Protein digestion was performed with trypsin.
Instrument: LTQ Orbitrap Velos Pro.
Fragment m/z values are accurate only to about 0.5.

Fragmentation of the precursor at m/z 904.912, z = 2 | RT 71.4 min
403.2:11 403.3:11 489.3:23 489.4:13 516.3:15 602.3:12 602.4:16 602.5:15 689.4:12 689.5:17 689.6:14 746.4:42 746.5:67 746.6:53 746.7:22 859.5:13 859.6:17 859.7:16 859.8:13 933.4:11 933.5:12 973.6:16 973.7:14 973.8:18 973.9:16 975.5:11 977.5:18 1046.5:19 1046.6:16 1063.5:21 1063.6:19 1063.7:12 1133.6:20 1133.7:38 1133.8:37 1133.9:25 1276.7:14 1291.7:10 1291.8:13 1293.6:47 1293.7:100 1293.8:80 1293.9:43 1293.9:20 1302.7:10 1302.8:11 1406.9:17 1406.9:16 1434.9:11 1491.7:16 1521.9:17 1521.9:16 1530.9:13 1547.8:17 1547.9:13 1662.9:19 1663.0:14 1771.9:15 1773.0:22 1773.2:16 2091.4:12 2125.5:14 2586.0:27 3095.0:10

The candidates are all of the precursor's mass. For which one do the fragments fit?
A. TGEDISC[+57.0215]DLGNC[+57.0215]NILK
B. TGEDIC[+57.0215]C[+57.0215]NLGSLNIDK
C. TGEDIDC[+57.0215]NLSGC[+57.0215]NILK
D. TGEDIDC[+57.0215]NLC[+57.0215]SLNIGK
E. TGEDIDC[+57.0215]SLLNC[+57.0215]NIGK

Option: B; peptide: TGEDIC[+57.0215]C[+57.0215]NLGSLNIDK. Count of matched b and y ions: 7 for A, 16 for B, 6 for C, 6 for D and 6 for E.

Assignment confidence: near certain
Peak labels: 489.3 [y4]; 602.4 [y5]; 689.5 [y6]; 746.5 [y7]; 859.6 [y8]; 973.8 [y9]; 1133.7 [y10]; 1293.7 [y11]; 1406.9 [y12]; 1521.9 [y13]; 403.2 [b4]; 516.3 [b5]; 1063.5 [b9]; 1434.9 [b13]; 1547.8 [b14]; 1662.9 [b15]; 1276.7 [y11-NH3]; 933.5 [b8-NH3]; 1046.5 [b9-NH3]; 1302.8 [b12-H2O]; 1530.9 [b14-NH3]